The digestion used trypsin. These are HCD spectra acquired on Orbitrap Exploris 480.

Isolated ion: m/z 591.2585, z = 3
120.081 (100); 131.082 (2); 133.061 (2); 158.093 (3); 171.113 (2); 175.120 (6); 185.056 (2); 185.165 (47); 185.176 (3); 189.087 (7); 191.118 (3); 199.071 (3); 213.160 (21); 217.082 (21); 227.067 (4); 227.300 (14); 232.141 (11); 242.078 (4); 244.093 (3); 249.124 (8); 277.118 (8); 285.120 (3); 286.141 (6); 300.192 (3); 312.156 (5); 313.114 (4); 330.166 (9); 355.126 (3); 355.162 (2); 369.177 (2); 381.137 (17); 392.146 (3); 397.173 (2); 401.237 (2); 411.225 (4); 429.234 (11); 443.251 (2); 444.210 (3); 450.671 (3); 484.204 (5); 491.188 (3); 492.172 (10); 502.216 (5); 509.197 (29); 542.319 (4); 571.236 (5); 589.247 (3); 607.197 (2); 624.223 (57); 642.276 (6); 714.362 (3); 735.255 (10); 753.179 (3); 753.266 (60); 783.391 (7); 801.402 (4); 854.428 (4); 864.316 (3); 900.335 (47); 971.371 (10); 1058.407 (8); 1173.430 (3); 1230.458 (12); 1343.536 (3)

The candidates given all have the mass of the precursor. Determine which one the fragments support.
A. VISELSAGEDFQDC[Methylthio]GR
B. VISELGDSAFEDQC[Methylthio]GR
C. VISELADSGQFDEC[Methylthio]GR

Option B: VISELGDSAFEDQC[Methylthio]GR. The b and y ion matches total 10 for A, 19 for B and 11 for C.

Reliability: firm
Ions assigned:
| m/z | ion |
|---|---|
| 175.120 | y_1 |
| 232.141 | y_2 |
| 381.137 | y_3 |
| 509.197 | y_4 |
| 624.223 | y_5 |
| 753.266 | y_6 |
| 900.335 | y_7 |
| 450.671 | y_7 2+ |
| 971.371 | y_8 |
| 1058.407 | y_9 |
| 1173.430 | y_10 |
| 1230.458 | y_11 |
| 1343.536 | y_12 |
| 213.160 | b_2 |
| 300.192 | b_3 |
| 429.234 | b_4 |
| 542.319 | b_5 |
| 714.362 | b_7 |
| 801.402 | b_8 |
| 158.093 | y_1-NH3 |
| 491.188 | y_4-H2O |
| 492.172 | y_4-NH3 |
| 607.197 | y_5-NH3 |
| 735.255 | y_6-H2O |
| 411.225 | b_4-H2O |
| 783.391 | b_8-H2O |
| 854.428 | b_9-H2O |
| 185.165 | a_2 |
| 401.237 | a_4 |
| 171.113 | internal LG |
| 189.087 | internal SE-CO |
| 199.071 | internal SE-H2O |
| 217.082 | internal SE |
| 244.093 | internal DQ |
| 249.124 | internal FE-CO |
| 277.118 | internal FE |
| 286.141 | internal LGD |
| 312.156 | internal ISE-H2O |
| 330.166 | internal ISE |
| 392.146 | internal FED |
| 443.251 | internal ISEL |
| 120.081 | imm. F |